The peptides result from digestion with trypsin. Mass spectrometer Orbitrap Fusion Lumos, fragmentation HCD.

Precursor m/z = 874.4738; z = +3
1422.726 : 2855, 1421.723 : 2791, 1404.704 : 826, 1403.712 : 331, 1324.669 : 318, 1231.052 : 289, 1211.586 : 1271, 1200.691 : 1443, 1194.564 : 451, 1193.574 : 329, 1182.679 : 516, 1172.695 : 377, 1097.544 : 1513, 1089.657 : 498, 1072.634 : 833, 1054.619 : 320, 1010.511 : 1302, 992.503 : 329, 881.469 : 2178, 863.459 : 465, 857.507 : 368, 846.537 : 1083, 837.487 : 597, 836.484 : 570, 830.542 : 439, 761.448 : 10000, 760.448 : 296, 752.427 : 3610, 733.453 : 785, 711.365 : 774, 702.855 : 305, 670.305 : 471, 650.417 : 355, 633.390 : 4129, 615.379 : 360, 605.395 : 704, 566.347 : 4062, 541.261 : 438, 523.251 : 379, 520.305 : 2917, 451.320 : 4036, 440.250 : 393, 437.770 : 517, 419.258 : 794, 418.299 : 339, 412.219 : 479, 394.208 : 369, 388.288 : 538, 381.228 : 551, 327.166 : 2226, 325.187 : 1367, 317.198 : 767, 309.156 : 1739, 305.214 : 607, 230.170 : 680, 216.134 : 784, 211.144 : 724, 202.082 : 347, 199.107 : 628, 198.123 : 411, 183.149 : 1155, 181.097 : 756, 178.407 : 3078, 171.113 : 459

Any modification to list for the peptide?
Yes. Modification entry: a TMTpro tag on the N-terminus and a TMTpro tag on K17.

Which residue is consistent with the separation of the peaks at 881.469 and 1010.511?
Here the gap is 129.042, a match for glutamate (E) with its residue mass of 129.043.

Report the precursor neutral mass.
2620.400 Da; that is (m/z − 1.00728) times 3.

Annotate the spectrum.
int PT-CO at 171.113; int PT-H2O at 181.097; int LP-CO at 183.149; int PT at 199.107; int NS at 202.082; int LP at 211.144; tag ion at 305.214; int PTQ-H2O at 309.156; int PLN at 325.187; int PTQ at 327.166; int PLNS at 412.219; b1 at 419.258; int QLPT at 440.250; y1 at 451.320; b2 at 520.305; int PLNSE at 541.261; y2 at 566.347; a3 at 605.395; b3-H2O at 615.379; b3 at 633.390; int PLNSEE at 670.305; y9-NH3++ at 702.855; y9++ at 711.365; a4 at 733.453; y3 at 752.427; b4 at 761.448; b5-NH3 at 857.507; y4-H2O at 863.459; y4 at 881.469; y5-H2O at 992.503; y5 at 1010.511; b7-H2O at 1054.619; b7 at 1072.634; y6 at 1097.544; a8 at 1172.695; b8-H2O at 1182.679; y7-H2O at 1193.574; y7-NH3 at 1194.564; b8 at 1200.691; y7 at 1211.586; y8 at 1324.669; y9-H2O at 1403.712; y9-NH3 at 1404.704; y9 at 1421.723; y9 M+1 at 1422.726

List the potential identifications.
(tmtpro)-NTIQLPTQPLNSEEWDK(tmtpro) - very strong

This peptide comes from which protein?
Mitochondrial ribonuclease P catalytic subunit (PRORP, O15091), residues 110 to 126.